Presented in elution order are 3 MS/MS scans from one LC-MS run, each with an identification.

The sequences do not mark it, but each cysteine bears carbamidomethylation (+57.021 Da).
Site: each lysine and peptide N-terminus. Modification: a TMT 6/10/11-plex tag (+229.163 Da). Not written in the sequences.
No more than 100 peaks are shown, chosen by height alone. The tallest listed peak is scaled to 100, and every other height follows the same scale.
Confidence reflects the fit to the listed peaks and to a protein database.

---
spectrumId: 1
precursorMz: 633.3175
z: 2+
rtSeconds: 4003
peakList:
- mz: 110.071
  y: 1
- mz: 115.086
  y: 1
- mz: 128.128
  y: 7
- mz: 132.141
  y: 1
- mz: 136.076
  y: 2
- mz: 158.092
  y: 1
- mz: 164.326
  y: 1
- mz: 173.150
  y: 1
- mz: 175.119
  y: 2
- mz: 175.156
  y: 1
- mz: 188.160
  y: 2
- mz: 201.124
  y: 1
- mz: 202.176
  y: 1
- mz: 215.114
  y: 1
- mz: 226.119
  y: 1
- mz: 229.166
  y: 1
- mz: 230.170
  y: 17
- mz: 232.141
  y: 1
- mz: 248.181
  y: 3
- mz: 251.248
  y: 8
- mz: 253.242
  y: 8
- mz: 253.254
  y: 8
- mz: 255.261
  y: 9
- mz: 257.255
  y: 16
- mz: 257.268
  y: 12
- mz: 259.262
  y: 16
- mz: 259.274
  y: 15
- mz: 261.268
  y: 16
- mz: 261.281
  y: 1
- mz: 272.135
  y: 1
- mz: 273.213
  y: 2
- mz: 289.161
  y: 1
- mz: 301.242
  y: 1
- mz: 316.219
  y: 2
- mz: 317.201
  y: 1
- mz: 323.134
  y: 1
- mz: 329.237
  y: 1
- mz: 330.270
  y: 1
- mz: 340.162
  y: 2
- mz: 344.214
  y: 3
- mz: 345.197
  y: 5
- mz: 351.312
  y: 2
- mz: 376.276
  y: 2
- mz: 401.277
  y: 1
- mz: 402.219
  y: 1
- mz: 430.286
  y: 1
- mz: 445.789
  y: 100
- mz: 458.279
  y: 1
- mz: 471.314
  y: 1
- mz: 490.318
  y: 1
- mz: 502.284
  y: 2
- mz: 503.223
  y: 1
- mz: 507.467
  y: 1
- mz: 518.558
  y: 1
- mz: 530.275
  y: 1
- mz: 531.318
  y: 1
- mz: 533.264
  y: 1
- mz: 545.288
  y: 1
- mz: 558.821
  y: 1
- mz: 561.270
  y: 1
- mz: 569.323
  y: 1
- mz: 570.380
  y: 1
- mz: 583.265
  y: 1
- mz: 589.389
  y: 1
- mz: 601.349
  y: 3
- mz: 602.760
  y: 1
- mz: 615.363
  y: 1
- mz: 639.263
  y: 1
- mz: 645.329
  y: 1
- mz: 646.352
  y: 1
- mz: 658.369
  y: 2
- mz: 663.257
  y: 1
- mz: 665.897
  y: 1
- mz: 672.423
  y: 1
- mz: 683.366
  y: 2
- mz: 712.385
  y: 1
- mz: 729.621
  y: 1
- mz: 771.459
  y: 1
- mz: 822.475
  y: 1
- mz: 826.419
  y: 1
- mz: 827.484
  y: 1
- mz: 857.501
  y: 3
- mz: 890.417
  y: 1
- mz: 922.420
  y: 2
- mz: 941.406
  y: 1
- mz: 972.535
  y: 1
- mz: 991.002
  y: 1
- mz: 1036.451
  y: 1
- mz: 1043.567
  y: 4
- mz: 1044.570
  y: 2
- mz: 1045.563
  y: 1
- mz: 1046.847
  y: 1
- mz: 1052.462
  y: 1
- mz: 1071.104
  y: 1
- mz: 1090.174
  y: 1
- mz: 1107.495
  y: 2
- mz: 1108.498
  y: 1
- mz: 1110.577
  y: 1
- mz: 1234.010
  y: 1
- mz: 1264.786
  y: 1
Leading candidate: NPQNYMGGR (confidence 90%)
Fragment matches:
* 128.13 = reporter
* 136.08 = imm(Y)
* 158.09 = y1-NH3
* 175.12 = y1
* 215.11 = y2-NH3
* 230.17 = tag ion
* 232.14 = y2
* 272.14 = y3-NH3
* 289.16 = y3
* 316.22 = a1
* 344.21 = b1
* 569.32 = b3
* 583.27 = y5
* 683.37 = b4
* 922.42 = y8

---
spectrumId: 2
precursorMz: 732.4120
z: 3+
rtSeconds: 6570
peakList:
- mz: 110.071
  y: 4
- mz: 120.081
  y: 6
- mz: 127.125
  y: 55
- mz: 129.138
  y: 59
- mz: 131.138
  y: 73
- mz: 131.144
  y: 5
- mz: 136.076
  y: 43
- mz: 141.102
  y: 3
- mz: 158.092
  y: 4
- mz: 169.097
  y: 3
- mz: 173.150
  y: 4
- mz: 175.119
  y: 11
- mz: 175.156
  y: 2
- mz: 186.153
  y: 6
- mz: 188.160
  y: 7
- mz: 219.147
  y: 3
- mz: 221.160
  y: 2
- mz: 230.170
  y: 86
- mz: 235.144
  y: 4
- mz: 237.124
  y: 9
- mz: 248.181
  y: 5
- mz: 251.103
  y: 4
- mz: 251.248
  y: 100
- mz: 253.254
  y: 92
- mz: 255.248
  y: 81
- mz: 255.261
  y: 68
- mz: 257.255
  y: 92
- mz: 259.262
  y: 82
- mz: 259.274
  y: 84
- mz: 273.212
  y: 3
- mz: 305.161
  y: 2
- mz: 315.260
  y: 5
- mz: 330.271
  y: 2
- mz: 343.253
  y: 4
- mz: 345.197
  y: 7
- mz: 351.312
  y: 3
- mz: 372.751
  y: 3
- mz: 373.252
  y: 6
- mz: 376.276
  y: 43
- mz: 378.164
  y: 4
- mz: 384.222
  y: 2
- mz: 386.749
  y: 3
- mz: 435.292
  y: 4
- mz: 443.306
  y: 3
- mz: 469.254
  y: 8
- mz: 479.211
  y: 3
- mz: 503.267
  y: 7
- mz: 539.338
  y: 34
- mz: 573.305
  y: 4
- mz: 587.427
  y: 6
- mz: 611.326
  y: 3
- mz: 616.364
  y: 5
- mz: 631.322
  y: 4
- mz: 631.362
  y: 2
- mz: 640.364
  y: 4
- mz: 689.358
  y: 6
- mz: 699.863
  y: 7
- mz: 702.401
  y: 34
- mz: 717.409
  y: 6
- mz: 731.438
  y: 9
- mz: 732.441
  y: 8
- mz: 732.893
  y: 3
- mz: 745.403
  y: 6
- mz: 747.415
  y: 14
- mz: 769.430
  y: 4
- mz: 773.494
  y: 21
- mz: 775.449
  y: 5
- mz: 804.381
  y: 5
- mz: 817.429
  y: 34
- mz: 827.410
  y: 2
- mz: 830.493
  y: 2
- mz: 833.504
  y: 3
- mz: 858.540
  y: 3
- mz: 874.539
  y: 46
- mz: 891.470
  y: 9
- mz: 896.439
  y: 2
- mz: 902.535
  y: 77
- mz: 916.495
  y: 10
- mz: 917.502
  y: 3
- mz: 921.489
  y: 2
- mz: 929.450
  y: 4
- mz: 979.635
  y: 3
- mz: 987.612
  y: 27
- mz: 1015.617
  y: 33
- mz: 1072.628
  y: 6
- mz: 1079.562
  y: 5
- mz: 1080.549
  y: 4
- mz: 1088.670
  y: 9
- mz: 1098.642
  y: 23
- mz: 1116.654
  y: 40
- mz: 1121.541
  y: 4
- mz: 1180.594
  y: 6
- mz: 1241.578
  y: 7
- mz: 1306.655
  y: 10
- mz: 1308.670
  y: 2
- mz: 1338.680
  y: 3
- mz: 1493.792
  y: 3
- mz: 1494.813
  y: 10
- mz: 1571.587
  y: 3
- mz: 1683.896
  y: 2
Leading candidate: KGEEITYVDYYK (confidence 99%)
Fragment matches:
* 127.13 = reporter
* 129.14 = reporter
* 131.14 = reporter
* 131.14 = reporter
* 136.08 = imm(Y)
* 230.17 = tag ion
* 376.28 = y1
* 378.16 = internal YVD
* 479.21 = internal TYVD
* 539.34 = y2
* 587.43 = b1
* 631.36 = b7-H2O++
* 640.36 = b7++
* 702.40 = y3
* 747.42 = b9++
* 773.49 = b3
* 817.43 = y4
* 874.54 = a4
* 902.54 = b4
* 916.50 = y5
* 917.50 = y5 isotope
* 1015.62 = b5
* 1079.56 = y6
* 1088.67 = a6
* 1116.65 = b6

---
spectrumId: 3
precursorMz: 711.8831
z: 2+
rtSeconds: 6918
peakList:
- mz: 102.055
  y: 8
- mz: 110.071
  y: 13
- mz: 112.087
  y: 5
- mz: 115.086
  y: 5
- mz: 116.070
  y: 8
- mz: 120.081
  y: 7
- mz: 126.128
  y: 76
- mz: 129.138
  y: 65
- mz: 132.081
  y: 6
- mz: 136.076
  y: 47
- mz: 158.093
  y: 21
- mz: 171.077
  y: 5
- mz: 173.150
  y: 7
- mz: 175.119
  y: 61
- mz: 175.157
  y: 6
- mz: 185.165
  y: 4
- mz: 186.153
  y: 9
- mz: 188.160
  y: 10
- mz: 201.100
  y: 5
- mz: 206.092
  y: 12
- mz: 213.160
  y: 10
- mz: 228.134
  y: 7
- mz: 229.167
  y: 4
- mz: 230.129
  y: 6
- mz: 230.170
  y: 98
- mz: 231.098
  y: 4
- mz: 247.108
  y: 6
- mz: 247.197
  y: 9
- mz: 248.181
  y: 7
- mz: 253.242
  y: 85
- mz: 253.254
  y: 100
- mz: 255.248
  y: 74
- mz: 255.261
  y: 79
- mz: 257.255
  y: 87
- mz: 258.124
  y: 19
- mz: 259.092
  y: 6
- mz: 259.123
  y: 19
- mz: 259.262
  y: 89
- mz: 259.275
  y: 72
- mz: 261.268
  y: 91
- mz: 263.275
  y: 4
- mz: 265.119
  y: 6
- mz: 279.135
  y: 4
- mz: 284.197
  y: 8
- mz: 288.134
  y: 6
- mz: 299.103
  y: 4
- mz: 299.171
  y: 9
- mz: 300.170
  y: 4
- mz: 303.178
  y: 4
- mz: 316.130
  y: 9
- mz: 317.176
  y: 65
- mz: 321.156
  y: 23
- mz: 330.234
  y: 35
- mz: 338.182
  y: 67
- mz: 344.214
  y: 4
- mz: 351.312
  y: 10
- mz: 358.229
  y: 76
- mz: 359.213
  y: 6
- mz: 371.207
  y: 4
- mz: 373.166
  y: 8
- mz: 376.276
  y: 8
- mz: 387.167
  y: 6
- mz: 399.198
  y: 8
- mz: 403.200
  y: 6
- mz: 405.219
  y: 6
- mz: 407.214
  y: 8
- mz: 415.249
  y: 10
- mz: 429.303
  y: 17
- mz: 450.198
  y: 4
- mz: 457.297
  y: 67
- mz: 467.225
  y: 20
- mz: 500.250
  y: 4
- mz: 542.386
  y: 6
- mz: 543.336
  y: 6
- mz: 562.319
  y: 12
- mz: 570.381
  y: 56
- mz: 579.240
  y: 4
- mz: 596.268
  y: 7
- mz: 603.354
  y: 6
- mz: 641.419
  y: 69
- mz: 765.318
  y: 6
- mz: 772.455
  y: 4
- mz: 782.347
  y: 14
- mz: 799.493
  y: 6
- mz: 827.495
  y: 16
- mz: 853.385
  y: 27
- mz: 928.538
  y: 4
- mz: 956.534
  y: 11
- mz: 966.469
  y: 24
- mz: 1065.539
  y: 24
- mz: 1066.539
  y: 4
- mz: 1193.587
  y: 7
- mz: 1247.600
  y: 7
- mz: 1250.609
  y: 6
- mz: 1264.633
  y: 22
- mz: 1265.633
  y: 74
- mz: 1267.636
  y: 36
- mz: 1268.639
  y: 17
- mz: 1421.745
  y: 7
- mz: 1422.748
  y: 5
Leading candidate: QVIAWEEYR (confidence 99%)
Fragment matches:
* 102.06 = imm(E)
* 112.09 = imm(R-NH3)
* 126.13 = reporter
* 129.14 = reporter
* 136.08 = imm(Y)
* 158.09 = y1-NH3
* 175.12 = y1
* 230.17 = tag ion
* 284.20 = internal VIA
* 321.16 = y2-NH3
* 330.23 = a1
* 338.18 = y2
* 358.23 = b1
* 371.21 = internal IAW
* 387.17 = internal AWE
* 429.30 = a2
* 450.20 = y3-NH3
* 457.30 = b2
* 467.23 = y3
* 500.25 = internal IAWE
* 542.39 = a3
* 570.38 = b3
* 579.24 = y4-NH3
* 596.27 = y4
* 641.42 = b4
* 765.32 = y5-NH3
* 782.35 = y5
* 827.50 = b5
* 853.39 = y6
* 956.53 = b6
* 966.47 = y7
* 1065.54 = y8
* 1066.54 = y8 isotope

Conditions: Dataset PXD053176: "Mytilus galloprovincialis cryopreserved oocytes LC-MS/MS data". The sample was taken from Mytilus galloprovincialis. Enzyme: trypsin. Measurements were performed with LTQ Orbitrap Elite as the instrument.